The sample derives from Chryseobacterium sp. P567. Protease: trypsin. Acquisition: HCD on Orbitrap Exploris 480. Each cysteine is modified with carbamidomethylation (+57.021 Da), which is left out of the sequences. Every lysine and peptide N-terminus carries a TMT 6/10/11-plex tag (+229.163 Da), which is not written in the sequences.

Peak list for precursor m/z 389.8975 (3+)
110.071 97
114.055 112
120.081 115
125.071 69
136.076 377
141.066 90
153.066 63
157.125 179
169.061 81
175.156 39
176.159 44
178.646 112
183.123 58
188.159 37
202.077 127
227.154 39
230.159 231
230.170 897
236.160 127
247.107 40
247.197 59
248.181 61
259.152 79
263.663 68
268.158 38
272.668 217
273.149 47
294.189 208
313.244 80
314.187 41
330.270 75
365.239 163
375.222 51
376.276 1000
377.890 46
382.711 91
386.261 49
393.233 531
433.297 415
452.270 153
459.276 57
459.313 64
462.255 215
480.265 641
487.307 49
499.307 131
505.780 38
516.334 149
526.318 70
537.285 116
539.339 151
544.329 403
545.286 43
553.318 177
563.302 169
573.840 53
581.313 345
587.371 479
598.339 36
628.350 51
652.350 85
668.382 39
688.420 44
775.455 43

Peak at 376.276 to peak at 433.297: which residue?
Difference 57.021, in line with glycine (G) (residue mass 57.021).

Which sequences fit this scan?
YSTAT(-18.01)GK, fairly confident

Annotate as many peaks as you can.
y1 (376.276), y2 (433.297), y3 (516.334), y4 (587.371), y4 2+ (294.189), y5 (688.420), y6 (775.455), b1 (393.233), b2 (480.265), b3 (581.313), b4 (652.350), y3-NH3 (499.307), b2-H2O (462.255), b3-H2O (563.302), a1 (365.239), a2 (452.270), a3 (553.318), int T(-18.01)G (141.066), imm. Y (136.076), whole tag (230.170)

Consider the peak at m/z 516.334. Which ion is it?
m/z: 516.334 | Ion: y3 | Description: the last 3 residues (TGK), charge 1+

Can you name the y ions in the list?
y1, y2, y3, y4, y5 and y6.